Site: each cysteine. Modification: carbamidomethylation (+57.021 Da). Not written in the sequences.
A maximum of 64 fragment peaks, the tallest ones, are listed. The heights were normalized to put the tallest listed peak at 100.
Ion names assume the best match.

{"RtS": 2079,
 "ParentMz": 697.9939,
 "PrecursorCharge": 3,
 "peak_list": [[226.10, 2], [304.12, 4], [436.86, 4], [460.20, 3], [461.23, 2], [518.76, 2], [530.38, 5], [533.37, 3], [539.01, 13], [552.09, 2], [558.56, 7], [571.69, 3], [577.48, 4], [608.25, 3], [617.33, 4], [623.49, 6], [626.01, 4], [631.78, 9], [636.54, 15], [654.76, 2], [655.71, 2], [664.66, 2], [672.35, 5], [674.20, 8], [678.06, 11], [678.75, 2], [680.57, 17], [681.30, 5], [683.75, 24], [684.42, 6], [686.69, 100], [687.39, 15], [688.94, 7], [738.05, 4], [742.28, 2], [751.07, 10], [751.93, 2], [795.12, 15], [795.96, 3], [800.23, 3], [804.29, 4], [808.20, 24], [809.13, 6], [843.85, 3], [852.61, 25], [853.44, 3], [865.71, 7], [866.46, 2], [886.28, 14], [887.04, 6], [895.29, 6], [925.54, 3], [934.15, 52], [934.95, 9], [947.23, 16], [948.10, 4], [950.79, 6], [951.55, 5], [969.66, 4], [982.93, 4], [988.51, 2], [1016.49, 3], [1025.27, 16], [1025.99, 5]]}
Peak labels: nothing assigned
Assignment: no confident match
Measured neutral mass: 2090.960 Da

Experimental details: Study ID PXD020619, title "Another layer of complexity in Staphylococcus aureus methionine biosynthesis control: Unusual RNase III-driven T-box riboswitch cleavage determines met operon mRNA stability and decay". Species: Staphylococcus aureus subsp. aureus str. Newman. The proteins had been digested by trypsin. Note that fragmentation was by CID. Fragment masses are of low resolution, good to about 0.5 m/z.